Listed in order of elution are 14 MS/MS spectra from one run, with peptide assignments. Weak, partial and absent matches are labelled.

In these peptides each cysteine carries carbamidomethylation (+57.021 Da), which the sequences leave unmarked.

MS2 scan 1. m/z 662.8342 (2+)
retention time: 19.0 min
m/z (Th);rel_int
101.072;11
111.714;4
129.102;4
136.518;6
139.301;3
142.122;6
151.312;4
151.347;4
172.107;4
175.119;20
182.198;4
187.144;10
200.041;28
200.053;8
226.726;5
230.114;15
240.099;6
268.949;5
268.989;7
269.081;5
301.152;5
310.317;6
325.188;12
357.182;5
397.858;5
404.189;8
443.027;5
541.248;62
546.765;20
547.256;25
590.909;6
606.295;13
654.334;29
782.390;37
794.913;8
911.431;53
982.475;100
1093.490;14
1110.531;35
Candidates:
#1 ITQAEQLHNDR (firm)
Mass error: +0.5 ppm
Intensity explained: 75%
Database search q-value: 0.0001
Matched peaks: immonium Q 101.072, y1 175.119, a2 187.144, internal-TQ 230.114, internal-TQA 301.152, b3-H2O 325.188, y3 404.189, y4 541.248, y9-H2O++ 546.765, y9-NH3++ 547.256, y10++ 606.295, y5 654.334, y6 782.390, y7 911.431, y8 982.475, y9 1110.531

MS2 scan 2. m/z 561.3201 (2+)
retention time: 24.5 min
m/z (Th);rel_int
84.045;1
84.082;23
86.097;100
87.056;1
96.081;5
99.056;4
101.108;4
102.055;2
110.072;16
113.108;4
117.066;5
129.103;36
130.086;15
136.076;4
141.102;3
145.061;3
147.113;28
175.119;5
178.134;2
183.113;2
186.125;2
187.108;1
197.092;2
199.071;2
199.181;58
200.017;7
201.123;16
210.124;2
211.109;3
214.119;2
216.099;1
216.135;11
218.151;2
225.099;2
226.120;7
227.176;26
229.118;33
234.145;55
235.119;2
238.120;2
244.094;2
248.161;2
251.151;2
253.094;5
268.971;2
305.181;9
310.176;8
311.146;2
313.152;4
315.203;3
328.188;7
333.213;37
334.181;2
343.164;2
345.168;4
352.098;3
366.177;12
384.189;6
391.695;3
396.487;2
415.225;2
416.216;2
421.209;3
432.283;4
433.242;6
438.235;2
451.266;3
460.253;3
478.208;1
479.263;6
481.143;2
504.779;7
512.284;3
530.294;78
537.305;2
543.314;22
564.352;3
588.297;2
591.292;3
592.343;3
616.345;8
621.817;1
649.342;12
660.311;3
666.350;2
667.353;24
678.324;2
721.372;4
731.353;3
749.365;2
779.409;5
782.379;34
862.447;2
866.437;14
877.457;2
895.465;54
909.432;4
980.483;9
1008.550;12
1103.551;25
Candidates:
#1 ILIDHPQSAK (firm)
Mass error: +1.4 ppm
Intensity explained: 66%
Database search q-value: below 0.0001
Matched peaks: immonium Q-NH3 84.045, immonium K-NH3 84.082, immonium L/I 86.097, immonium K 101.108, immonium H 110.072, y1-H2O 129.103, y1-NH3 130.086, y1 147.113, a2 199.181, y2-NH3 201.123, internal-QS 216.099, y2 218.151, internal-DH-CO 225.099, internal-PQ 226.120, b2 227.176, internal-ID 229.118, internal-HP 235.119, internal-DH 253.094, y3 305.181, internal-PQS 313.152, y6++ 334.181, internal-IDH 366.177, internal-PQSA 384.189, y7++ 391.695, y4-NH3 416.216, y4 433.242, internal-DHPQ 478.208, b9-H2O++ 479.263, y9++ 504.779, y5-H2O 512.284, y5 530.294, a5 564.352, b5 592.343, y6-H2O 649.342, y6 667.353, y7 782.379, y8-H2O 877.457, y8 895.465, y9 1008.550
Probably co-isolated: VNENEVQYK (2+), giving b2 214.119, y2 310.176, b3 343.164, y3 438.235, y4 537.305, y5 666.350, y7 909.432

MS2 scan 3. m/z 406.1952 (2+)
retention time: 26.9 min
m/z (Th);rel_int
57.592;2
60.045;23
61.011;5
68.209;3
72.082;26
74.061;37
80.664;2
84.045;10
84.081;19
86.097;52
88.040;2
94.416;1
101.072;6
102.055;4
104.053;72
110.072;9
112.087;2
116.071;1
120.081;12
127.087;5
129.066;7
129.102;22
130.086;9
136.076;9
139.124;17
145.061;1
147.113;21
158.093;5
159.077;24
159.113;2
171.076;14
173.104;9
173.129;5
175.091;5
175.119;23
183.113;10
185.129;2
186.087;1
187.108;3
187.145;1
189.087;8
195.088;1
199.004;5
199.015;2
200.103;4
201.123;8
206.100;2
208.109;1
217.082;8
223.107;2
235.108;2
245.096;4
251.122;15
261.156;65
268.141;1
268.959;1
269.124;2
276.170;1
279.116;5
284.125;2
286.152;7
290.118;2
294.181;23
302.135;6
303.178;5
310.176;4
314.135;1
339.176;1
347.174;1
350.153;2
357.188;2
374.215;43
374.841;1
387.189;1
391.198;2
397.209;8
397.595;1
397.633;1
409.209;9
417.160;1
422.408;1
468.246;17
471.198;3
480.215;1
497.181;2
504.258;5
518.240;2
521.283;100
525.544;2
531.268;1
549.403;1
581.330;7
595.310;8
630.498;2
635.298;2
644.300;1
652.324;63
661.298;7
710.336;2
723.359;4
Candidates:
#1 TDAETFK (good)
Mass error: -0.1 ppm
Intensity explained: 19%
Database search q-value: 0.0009
Matched peaks: a1 74.061, immonium E-H2O 84.045, immonium K-NH3 84.081, immonium D 88.040, immonium E 102.055, immonium F 120.081, y1-H2O 129.102, y1-NH3 130.086, y1 147.113, a2 189.087, b2 217.082, y2-H2O 276.170, y2 294.181, b4 417.160, y5 595.310, y6 710.336
Probably co-isolated: SAMFAQR (2+), giving b2 159.077, y1 175.119, b3 290.118, y2 303.178, y3 374.215, y4 521.283, y5 652.324, y6 723.359

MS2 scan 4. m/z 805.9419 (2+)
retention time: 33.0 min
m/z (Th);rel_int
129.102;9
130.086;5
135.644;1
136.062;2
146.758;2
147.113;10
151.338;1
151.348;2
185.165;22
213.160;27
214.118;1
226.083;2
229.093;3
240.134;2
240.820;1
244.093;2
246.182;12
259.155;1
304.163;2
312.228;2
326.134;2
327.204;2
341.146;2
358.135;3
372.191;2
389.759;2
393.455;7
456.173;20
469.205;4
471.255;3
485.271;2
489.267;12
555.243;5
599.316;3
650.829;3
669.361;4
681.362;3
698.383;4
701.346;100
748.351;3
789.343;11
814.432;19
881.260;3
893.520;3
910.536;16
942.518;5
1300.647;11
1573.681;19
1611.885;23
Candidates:
#1 VLVNNEKIPDQDVK (firm)
Mass error: +1.1 ppm
Intensity explained: 72%
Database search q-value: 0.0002
Matched peaks: y1-H2O 129.102, y1-NH3 130.086, y1 147.113, a2 185.165, b2 213.160, internal-VN 214.118, internal-NE-H2O 226.083, internal-NN 229.093, internal-NE 244.093, y2 246.182, b3 312.228, internal-LVN 327.204, internal-PDQ 341.146, internal-NNE 358.135, internal-NEK 372.191, internal-PDQD 456.173, y4-H2O 471.255, internal-NEKI 485.271, y4 489.267, internal-PDQDV 555.243, b6 669.361, y6 701.346, y7 814.432, b8 910.536, y8 942.518

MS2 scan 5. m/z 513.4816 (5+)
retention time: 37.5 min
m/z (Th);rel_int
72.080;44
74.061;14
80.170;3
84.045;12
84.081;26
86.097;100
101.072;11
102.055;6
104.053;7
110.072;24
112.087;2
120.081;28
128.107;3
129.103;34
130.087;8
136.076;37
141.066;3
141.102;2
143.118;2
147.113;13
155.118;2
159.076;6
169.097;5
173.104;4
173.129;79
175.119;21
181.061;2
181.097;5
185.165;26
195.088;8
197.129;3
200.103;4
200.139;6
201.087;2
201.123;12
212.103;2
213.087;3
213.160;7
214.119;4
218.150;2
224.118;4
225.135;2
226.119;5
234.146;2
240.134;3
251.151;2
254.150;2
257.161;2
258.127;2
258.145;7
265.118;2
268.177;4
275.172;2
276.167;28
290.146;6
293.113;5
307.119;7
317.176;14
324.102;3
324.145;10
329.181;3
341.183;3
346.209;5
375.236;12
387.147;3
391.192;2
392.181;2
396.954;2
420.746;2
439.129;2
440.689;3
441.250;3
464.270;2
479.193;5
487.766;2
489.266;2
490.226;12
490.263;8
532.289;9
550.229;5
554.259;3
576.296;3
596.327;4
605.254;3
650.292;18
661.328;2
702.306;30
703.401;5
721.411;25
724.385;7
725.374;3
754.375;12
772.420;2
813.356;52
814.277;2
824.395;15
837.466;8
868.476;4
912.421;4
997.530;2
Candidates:
#1 RIHGVTGFLGTGGNAKPQPVSAAEAK (good)
Mass error: +1.9 ppm
Intensity explained: 42%
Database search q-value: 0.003
Matched peaks: immonium V 72.080, y1++ 74.061, immonium E-H2O 84.045, immonium K-NH3 84.081, immonium L/I 86.097, immonium Q 101.072, immonium E 102.055, immonium H 110.072, immonium R-NH3 112.087, immonium F 120.081, y1-H2O 129.103, y1-NH3 130.087, y1 147.113, y2-H2O 200.139, y2-NH3 201.123, y2 218.150, internal-GVT-H2O 240.134, internal-GVT 258.145, y3-H2O 329.181, b4 464.270, y5 489.266, y10-H2O++ 490.263, y6 576.296, b7-H2O 703.401, b7 721.411, y8 772.420, b8 868.476, y10 997.530
Probably co-isolated: TVYEWAQK (2+), giving y2 275.172, y3 346.209, y4 532.289, y5 661.328, y6 824.395

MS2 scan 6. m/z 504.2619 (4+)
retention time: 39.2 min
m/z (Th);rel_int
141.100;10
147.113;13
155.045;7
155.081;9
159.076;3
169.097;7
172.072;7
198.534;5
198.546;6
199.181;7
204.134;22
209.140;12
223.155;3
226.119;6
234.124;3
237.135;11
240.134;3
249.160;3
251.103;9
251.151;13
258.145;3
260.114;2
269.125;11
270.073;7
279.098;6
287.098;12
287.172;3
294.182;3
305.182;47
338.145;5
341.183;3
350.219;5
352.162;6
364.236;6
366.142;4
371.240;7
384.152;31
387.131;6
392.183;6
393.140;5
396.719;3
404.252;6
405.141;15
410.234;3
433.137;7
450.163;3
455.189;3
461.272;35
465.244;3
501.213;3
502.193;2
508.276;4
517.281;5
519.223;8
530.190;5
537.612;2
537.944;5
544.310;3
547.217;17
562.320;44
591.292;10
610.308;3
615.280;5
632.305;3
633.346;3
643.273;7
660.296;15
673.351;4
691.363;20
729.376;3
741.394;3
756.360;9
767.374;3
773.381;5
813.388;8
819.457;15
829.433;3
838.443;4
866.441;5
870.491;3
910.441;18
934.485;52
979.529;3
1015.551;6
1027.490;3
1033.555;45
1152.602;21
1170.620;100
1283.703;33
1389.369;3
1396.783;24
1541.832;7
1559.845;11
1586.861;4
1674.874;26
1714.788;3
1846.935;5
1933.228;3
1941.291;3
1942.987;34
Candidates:
#1 APGNDYLLHVDKETGVTGK (firm)
Mass error: +0.9 ppm
Intensity explained: 77%
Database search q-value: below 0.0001
Matched peaks: y1 147.113, internal-PG 155.081, internal-TG 159.076, b2 169.097, internal-GN 172.072, y2 204.134, internal-HV-CO 209.140, internal-LH-CO 223.155, b3 226.119, internal-HV 237.135, internal-KE-H2O 240.134, internal-DY-CO 251.103, internal-LH 251.151, internal-KE 258.145, internal-PGN 269.125, internal-DY 279.098, internal-GND 287.098, y3-H2O 287.172, y3 305.182, internal-LHV 350.219, internal-HVD 352.162, internal-LLH 364.236, internal-PGND 384.152, internal-DYL 392.183, internal-NDY 393.140, y4 404.252, y8++ 410.234, internal-GNDY 450.163, b5 455.189, y5 461.272, internal-LHVD 465.244, y10-H2O++ 508.276, y10++ 517.281, y6-H2O 544.310, internal-PGNDY 547.217, y6 562.320, y12-H2O++ 633.346, internal-PGNDYL 660.296, y7-H2O 673.351, y7 691.363, y8 819.457, y15-NH3++ 829.433, y9 934.485, y10-H2O 1015.551, y10 1033.555, y11-H2O 1152.602, y11 1170.620, y12 1283.703, y13 1396.783, y14-H2O 1541.832, y14 1559.845, y15 1674.874, y18 1942.987

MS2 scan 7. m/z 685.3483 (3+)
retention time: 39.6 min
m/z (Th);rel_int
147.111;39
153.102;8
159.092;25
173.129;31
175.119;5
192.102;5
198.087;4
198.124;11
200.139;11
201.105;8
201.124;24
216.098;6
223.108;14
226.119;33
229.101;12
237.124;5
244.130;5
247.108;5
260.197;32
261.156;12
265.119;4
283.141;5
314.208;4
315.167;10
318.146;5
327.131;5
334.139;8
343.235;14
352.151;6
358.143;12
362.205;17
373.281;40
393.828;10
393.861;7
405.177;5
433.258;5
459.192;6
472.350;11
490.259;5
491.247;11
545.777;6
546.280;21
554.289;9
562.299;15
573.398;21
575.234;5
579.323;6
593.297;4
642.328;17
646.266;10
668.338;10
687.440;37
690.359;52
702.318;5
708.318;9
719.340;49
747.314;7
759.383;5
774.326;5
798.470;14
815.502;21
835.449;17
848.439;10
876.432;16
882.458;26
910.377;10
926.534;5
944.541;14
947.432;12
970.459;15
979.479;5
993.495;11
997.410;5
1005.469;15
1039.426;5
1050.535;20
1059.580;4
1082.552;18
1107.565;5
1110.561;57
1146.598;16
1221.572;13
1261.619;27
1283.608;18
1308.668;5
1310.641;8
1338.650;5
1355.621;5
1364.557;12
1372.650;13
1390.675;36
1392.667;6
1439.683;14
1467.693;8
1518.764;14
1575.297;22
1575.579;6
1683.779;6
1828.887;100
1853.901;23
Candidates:
#1 LSYTAKEDSDEQNTVLLK (firm)
Mass error: +0.7 ppm
Intensity explained: 31%
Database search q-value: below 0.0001
Matched peaks: y1 147.111, a2 173.129, b2 201.124, y2 260.197, internal-TVL 314.208, internal-NTV 315.167, internal-SYT-H2O 334.139, internal-SYT 352.151, y3 373.281, y4 472.350, y5 573.398, y6 687.440, y7-NH3 798.470, y7 815.502, y8-H2O 926.534, y8 944.541, y9 1059.580, y10 1146.598, y11 1261.619, y12-H2O 1372.650, y12 1390.675, y13 1518.764, y16 1853.901

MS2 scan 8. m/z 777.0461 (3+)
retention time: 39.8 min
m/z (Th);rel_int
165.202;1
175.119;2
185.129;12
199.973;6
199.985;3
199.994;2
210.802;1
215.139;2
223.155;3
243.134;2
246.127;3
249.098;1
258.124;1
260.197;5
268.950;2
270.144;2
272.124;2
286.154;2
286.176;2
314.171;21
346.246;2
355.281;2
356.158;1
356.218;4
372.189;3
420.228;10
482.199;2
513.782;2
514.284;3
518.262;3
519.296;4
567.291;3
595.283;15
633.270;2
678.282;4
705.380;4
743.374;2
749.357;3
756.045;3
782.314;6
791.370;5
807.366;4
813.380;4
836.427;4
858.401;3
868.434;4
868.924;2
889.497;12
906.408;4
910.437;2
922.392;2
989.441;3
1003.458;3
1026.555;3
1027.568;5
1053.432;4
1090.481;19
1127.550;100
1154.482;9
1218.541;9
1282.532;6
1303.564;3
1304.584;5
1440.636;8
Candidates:
#1 IGSAEHPM(ox)TPEHHIAWVCLK (good)
Mass error: +0.9 ppm
Intensity explained: 18%
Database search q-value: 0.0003
Matched peaks: y2 260.197, y3 420.228, y8++ 513.782, y4 519.296, a6 567.291, b6 595.283, y5 705.380, y7 889.497, y8 1026.555, b12 1303.564, b13 1440.636
Probably co-isolated: DGVGATM(ox)DNMELER (2+), giving y1 175.119, b3 272.124, y6 791.370, y8 1053.432, y9 1154.482, y11 1282.532

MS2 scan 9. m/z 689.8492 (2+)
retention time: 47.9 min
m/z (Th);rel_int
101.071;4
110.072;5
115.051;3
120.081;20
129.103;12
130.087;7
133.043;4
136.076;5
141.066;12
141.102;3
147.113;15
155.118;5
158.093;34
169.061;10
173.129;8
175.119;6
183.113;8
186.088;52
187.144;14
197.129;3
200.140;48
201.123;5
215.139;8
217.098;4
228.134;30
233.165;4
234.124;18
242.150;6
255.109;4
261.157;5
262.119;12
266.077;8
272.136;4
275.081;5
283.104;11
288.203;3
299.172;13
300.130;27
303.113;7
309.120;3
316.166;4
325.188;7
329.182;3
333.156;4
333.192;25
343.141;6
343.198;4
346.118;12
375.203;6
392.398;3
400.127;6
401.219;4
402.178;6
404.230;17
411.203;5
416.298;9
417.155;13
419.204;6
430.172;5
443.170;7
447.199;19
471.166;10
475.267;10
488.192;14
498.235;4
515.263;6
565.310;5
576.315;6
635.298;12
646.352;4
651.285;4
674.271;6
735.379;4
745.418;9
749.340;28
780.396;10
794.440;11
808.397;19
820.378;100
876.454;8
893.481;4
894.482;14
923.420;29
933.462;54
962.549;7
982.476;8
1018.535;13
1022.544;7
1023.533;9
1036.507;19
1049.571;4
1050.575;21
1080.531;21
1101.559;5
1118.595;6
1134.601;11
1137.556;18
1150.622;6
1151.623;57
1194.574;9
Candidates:
#1 GALTIDNENYLR (good)
Mass error: -3.6 ppm
Intensity explained: 13%
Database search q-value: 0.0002
Matched peaks: a2 101.071, immonium Y 136.076, y1-NH3 158.093, y1 175.119, b3 242.150, y2 288.203, b4-H2O 325.188, b4 343.198, y4 565.310, y6 808.397, y7 923.420, y8 1036.507, y9 1137.556
Probably co-isolated: NANFIANCAAWK (2+), giving y1 147.113, b2 186.088, b3 300.130, y2 333.192, y3 404.230, b4 447.199, y4 475.267, y5 635.298, y6 749.340, y7 820.378, y8 933.462, y9 1080.531, y10 1194.574

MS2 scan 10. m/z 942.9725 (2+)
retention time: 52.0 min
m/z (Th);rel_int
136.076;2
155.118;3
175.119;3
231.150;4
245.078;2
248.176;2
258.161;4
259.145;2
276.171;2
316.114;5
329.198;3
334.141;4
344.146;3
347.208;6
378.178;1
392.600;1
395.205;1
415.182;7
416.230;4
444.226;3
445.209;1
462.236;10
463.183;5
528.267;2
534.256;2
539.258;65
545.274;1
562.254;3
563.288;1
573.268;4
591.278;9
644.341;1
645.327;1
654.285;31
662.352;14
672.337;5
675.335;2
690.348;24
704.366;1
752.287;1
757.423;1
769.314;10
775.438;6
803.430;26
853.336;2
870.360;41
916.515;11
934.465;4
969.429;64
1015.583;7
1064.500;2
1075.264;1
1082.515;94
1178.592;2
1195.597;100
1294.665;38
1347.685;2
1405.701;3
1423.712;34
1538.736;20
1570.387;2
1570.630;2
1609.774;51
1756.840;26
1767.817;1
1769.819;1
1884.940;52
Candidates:
#1 KFADEVIIVTDDGSYGR (firm)
Mass error: +2.1 ppm
Intensity explained: 96%
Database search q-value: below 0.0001
Matched peaks: immonium Y 136.076, y1 175.119, internal-DE 245.078, a2 248.176, b2-H2O 258.161, b2-NH3 259.145, b2 276.171, internal-ADE 316.114, b3-H2O 329.198, internal-FAD 334.141, internal-DEV 344.146, b3 347.208, y3-NH3 378.178, y3 395.205, internal-ADEV 415.182, b4-H2O 444.226, b4-NH3 445.209, b4 462.236, internal-FADE 463.183, y5 539.258, a5 563.288, b5-H2O 573.268, b5 591.278, y6 654.285, a6 662.352, b6-H2O 672.337, b6 690.348, y7-NH3 752.287, y7 769.314, a7 775.438, b7 803.430, y8-NH3 853.336, y8 870.360, b8 916.515, p-NH3++ 934.465, y9 969.429, b9 1015.583, y10-H2O 1064.500, y10 1082.515, y11 1195.597, y12 1294.665, y13-H2O 1405.701, y13 1423.712, y14 1538.736, y15 1609.774, y16 1756.840, p 1884.940

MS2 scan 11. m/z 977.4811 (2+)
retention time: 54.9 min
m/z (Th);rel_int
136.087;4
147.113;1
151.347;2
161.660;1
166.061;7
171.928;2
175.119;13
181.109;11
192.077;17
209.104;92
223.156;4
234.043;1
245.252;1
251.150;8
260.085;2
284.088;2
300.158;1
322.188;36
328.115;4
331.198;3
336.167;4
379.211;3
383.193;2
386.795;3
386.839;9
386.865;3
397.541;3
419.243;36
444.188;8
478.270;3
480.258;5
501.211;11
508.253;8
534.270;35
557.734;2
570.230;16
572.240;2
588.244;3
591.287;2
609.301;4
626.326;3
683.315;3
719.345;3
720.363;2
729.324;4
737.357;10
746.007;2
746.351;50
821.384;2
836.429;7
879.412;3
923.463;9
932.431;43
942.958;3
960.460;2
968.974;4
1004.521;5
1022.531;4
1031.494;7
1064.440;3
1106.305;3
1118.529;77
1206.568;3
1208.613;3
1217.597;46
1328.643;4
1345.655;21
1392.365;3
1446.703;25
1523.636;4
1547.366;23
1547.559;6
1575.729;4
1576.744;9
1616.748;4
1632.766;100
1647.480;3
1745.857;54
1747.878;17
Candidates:
#1 AHIGETQVSVWPDDMIR (firm)
Mass error: +3.2 ppm
Intensity explained: 78%
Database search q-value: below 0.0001
Matched peaks: y1 175.119, a2 181.109, b2 209.104, internal-HI-CO 223.156, internal-HI 251.150, internal-IGE 300.158, b3 322.188, internal-PDD 328.115, b4 379.211, y3 419.243, a5 480.258, b5 508.253, y4 534.270, internal-PDDMI 572.240, b6-H2O 591.287, b6 609.301, b7-H2O 719.345, y6-NH3 729.324, b7 737.357, y6 746.351, b8 836.429, b9 923.463, y7 932.431, p-NH3++ 968.974, b10-H2O 1004.521, b10 1022.531, y8 1031.494, y9 1118.529, b11 1208.613, y10 1217.597, y11-NH3 1328.643, y11 1345.655, y12 1446.703, y14 1632.766, y15 1745.857

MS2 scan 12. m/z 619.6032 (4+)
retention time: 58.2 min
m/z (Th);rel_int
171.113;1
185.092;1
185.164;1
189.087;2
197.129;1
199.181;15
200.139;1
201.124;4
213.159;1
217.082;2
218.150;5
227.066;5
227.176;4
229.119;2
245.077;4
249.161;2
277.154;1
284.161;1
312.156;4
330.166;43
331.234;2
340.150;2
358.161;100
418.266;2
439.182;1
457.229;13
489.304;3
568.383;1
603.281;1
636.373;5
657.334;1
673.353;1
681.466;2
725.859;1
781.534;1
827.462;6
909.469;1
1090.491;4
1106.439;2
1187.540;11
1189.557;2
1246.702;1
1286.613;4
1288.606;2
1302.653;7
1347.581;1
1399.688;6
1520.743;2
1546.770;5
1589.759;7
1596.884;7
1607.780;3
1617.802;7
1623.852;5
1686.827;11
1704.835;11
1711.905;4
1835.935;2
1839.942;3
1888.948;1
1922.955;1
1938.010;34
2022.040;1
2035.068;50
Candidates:
#1 KVQVLIVNPVDSDAVAPAVNDAIK (tentative)
Matched peaks: y3 331.234, b5 568.383, b6 681.466, y8 827.462

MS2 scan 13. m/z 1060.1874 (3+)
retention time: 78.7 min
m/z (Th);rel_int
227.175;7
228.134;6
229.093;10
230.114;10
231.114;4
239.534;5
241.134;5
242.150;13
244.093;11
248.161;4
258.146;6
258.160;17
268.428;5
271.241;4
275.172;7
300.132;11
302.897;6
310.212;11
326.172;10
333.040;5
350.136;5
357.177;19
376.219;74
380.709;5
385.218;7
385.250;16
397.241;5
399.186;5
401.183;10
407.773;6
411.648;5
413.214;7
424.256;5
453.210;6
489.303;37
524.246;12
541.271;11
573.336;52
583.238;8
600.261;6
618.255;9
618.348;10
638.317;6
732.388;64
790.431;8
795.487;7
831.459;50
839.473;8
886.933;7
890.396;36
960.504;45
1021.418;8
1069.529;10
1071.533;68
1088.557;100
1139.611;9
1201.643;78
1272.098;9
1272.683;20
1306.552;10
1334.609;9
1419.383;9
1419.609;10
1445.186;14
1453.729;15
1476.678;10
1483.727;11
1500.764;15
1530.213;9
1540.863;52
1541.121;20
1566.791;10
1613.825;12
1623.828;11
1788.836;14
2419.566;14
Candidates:
#1 LITDSM(ox)DEMASGAIQINNAVQEVNEITQK (tentative)
#2 LITDSMDEM(ox)ASGAIQINNAVQEVNEITQK (tentative)
The site of the modification is ambiguous.
Matched peaks, assuming the first: b2 227.175, internal-GAI 242.150, y2-NH3 258.146, y2 275.172, internal-NNA 300.132, b3-H2O 310.212, internal-VQE 357.177, y3 376.219, internal-INNA 413.214, y4 489.303, y5 618.348, y6 732.388, y7 831.459, y8 960.504, y9-NH3 1071.533, y9 1088.557, y27++ 1476.678, b17-H2O 1788.836

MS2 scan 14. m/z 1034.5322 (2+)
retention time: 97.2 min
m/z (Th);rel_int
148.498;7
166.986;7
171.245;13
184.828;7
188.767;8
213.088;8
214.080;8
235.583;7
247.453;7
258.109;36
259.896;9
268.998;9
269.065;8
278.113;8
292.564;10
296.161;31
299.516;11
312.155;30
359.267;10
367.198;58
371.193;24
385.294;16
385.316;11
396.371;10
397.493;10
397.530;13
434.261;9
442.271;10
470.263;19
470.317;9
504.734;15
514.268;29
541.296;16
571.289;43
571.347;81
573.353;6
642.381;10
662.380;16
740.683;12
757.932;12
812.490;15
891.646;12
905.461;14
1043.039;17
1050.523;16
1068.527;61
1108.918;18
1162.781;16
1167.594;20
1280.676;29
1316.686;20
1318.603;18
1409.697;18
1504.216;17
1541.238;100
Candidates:
#1 QAIAFGAEIVYENVESLSK (good)
Mass error: -1.3 ppm
Intensity explained: 31%
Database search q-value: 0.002
Matched peaks: b3-NH3 296.161, b4-NH3 367.198, y4 434.261, b5-NH3 514.268, b6-NH3 571.289, y6 662.380, y8 905.461, y9-H2O 1050.523, y9 1068.527, y10 1167.594, y11 1280.676
Probably co-isolated: ADALVAVTDSDELNMIICGVAEGIAPDVLK (3+), giving b3 258.109, y3 359.267, b4 371.193, b5 470.263, b6 541.296, y5 571.347, y6 642.381, y8 812.490

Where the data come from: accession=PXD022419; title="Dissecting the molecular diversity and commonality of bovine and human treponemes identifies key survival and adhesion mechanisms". Experimental condition: organism: Treponema phagedenis; material: cell pellet. The proteins had been digested by trypsin. Acquisition was done on Q Exactive.